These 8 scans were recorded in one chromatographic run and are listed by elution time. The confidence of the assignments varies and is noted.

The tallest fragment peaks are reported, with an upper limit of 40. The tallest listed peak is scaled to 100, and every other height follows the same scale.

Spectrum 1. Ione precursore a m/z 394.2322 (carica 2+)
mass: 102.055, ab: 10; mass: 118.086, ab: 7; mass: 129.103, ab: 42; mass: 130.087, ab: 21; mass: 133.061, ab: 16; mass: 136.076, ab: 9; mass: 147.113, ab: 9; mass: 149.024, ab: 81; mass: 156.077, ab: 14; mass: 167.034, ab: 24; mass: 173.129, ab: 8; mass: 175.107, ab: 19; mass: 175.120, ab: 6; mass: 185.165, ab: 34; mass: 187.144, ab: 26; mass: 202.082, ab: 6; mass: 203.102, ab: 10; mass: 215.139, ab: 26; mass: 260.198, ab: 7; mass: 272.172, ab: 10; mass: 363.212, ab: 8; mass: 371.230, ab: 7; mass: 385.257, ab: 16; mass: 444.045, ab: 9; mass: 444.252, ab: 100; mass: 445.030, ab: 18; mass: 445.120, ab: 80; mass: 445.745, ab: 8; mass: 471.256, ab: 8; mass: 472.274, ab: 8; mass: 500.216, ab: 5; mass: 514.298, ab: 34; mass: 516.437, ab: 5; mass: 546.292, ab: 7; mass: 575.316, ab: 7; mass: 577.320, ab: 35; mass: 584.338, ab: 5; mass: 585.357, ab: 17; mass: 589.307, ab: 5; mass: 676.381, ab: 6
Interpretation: TTIEKPV (45%); none of these (55%)
Observed mass: 786.450 Da
Interpreted peaks: 118.086 -> y1, 215.139 -> y2, 472.274 -> y4, 585.357 -> y5, 203.102 -> b2, 175.107 -> a2, 102.055 -> E immonium

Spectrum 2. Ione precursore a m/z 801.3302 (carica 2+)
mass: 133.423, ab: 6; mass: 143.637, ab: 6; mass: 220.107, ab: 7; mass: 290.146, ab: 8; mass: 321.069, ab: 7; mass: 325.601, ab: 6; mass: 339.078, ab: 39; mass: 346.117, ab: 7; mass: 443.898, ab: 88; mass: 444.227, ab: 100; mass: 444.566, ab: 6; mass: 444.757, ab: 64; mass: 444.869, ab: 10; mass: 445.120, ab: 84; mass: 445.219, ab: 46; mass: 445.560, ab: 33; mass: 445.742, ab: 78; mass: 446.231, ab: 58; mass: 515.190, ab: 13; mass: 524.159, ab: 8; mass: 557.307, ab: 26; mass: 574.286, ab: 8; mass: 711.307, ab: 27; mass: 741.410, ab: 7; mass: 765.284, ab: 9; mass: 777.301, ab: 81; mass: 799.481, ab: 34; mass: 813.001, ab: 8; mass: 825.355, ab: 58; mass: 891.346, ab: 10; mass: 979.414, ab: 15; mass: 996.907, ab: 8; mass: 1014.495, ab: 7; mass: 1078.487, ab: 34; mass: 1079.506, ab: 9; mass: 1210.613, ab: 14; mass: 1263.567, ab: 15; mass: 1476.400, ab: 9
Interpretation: HEM(ox)TPVNPGVGQC(cam)C(cam) (90%)
Chemical formula: C63H100N20O23S3
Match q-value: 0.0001
Observed mass: 1600.646 Da
Interpreted peaks: 339.078 -> y2, 524.159 -> y4, 777.301 -> y7, 891.346 -> y8, 515.190 -> b4, 711.307 -> b6, 825.355 -> b7, 979.414 -> b9, 1078.487 -> b10, 1263.567 -> b12, 321.069 -> y2-H2O, 1014.495 -> b10-CH4SO, 346.117 -> internal GQC(cam)

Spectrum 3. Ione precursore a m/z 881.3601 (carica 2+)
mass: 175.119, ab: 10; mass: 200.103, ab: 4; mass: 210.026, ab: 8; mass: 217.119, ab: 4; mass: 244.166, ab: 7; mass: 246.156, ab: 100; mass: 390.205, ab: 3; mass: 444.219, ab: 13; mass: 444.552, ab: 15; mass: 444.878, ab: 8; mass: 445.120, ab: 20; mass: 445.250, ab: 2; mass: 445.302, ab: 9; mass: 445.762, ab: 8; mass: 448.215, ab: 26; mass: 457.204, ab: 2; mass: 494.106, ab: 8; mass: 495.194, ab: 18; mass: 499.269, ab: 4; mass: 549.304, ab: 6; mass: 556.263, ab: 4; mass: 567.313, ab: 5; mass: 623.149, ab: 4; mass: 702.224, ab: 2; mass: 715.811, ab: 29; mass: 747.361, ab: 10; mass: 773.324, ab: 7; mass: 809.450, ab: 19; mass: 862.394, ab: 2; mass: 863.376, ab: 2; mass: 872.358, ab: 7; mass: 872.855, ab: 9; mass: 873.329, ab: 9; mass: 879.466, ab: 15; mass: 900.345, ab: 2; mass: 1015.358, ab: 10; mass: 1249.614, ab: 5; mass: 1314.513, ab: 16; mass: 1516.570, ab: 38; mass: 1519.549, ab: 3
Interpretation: none found
Observed mass: 1760.706 Da

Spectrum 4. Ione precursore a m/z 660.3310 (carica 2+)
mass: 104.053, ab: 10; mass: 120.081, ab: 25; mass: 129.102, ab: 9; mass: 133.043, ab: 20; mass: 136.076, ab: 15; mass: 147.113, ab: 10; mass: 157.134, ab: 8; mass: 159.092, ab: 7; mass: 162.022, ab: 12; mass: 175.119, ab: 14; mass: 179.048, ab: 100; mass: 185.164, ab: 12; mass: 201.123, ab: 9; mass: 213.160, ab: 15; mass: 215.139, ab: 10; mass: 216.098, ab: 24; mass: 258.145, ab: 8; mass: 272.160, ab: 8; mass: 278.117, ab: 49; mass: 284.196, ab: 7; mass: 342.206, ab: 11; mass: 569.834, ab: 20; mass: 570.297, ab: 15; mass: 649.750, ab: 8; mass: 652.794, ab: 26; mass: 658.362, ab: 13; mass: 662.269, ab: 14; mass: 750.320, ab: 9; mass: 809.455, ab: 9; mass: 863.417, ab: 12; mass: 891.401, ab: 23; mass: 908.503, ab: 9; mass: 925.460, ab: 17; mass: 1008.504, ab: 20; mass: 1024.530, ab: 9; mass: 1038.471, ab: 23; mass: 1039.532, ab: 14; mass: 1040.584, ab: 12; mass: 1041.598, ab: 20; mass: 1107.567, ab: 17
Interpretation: VLEVDTQGTVVC(cam) (85%); none of these (15%)
Chemical formula: C55H94N14O21S
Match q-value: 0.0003
Observed mass: 1318.647 Da
Interpreted peaks: 179.048 -> y1, 278.117 -> y2, 213.160 -> b2, 342.206 -> b3, 925.460 -> b9-H2O, 1024.530 -> b10-H2O, 185.164 -> a2, 258.145 -> internal GTV, 133.043 -> C(cam) immonium

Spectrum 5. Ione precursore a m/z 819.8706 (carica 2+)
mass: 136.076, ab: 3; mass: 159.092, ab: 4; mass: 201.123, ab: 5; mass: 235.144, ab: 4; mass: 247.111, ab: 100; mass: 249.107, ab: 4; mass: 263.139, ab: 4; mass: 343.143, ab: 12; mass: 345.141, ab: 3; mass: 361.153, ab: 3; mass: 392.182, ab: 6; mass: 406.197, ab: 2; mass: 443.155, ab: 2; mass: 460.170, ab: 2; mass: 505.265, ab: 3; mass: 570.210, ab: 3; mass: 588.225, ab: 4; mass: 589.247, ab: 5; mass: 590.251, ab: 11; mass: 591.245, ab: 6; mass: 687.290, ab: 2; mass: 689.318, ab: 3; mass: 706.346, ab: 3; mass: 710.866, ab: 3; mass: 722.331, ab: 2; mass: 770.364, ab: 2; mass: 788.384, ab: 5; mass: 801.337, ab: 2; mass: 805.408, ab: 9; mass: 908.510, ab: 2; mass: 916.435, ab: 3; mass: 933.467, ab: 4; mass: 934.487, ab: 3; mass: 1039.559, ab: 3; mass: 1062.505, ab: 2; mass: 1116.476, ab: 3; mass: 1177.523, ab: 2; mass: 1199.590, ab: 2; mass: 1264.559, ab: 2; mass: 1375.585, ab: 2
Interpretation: VYELSNVQEDSQPM (99%)
Chemical formula: C69H107N17O27S
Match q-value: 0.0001
Observed mass: 1637.727 Da
Interpreted peaks: 247.111 -> y2, 263.139 -> b2, 392.182 -> b3, 505.265 -> b4, 706.346 -> b6, 805.408 -> b7, 933.467 -> b8, 1062.505 -> b9, 1264.559 -> b11, 689.318 -> b6-NH3, 788.384 -> b7-NH3, 916.435 -> b8-NH3, 235.144 -> a2, 201.123 -> internal LS, 406.197 -> internal YEL, 460.170 -> internal QEDS, 136.076 -> Y immonium

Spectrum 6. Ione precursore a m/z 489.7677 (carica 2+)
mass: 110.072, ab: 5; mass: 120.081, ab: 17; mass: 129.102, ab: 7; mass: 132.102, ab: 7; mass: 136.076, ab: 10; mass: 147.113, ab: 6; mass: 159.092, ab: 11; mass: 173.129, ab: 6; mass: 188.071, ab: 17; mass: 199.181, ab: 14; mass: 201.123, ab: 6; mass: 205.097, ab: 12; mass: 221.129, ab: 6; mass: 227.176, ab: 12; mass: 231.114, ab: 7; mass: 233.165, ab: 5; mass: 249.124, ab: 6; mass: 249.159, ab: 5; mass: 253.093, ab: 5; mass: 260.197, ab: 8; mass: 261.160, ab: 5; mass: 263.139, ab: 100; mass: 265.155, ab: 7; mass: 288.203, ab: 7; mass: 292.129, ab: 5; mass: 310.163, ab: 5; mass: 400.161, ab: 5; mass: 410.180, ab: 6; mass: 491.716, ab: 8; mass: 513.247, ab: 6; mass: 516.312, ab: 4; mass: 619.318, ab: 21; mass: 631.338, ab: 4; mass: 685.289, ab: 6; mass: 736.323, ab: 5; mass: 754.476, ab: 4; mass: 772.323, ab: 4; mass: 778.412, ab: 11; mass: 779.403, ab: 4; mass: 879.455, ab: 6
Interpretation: VTFDLDIR (90%)
Chemical formula: C44H71N11O14
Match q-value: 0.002
Observed mass: 977.521 Da
Interpreted peaks: 288.203 -> y2, 516.312 -> y4, 631.338 -> y5, 778.412 -> y6, 879.455 -> y7, 201.123 -> b2, 173.129 -> a2, 120.081 -> F immonium

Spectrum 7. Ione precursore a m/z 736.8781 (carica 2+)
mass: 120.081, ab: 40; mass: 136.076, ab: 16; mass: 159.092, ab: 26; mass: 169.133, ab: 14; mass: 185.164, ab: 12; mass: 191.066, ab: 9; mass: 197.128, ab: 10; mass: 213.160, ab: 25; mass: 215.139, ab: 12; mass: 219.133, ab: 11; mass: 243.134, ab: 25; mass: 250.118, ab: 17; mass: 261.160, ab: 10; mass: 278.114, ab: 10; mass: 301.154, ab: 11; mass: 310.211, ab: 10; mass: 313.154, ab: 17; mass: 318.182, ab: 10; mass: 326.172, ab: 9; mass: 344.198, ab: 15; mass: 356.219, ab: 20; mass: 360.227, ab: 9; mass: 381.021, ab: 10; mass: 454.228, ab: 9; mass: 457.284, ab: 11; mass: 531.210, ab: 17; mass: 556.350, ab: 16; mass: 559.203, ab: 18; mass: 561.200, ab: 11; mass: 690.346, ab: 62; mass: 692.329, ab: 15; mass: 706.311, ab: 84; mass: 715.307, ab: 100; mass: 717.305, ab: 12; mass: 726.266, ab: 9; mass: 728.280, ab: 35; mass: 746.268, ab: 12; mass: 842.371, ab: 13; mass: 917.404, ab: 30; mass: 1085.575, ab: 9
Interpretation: IVFPVPIDQC(cam)IDG (80%); none of these (20%)
Observed mass: 1471.742 Da
Interpreted peaks: 191.066 -> y2, 917.404 -> y8, 213.160 -> b2, 360.227 -> b3, 457.284 -> b4, 556.350 -> b5, 185.164 -> a2, 120.081 -> F immonium

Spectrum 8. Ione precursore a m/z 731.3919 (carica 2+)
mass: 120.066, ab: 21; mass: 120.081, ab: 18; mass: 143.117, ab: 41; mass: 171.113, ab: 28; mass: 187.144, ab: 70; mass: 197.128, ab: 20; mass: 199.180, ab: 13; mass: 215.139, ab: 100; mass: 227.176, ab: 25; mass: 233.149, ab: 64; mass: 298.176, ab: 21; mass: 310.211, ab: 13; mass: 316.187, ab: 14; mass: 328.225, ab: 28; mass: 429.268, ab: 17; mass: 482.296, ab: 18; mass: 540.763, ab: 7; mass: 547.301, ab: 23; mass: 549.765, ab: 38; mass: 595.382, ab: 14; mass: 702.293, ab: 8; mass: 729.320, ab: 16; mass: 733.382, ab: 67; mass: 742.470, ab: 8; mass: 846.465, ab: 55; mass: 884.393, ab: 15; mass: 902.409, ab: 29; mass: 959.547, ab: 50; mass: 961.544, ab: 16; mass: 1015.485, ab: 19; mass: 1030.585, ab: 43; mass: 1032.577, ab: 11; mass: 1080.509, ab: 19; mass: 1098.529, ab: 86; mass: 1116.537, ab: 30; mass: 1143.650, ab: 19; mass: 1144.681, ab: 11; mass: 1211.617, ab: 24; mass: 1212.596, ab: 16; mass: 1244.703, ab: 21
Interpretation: GLGTDEESILTLLT (99%)
Chemical formula: C63H108N14O25
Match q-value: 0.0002
Observed mass: 1460.769 Da
Interpreted peaks: 120.066 -> y1, 233.149 -> y2, 171.113 -> b2, 702.293 -> b7, 902.409 -> b9, 1015.485 -> b10, 1116.537 -> b11, 215.139 -> y2-H2O, 328.225 -> y3-H2O, 429.268 -> y4-H2O, 742.470 -> y7-H2O, 884.393 -> b9-H2O, 1098.529 -> b11-H2O, 1211.617 -> b12-H2O, 143.117 -> a2, 199.180 -> internal IL-CO, 227.176 -> internal IL

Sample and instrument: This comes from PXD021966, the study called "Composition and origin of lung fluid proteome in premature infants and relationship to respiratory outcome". Sample organism: Homo sapiens. Sample details: material: tracheal aspirate; clinical group: intubated premature infant with lung injury. For digestion, trypsin was used. Fragmentation: HCD; instrument: Q Exactive.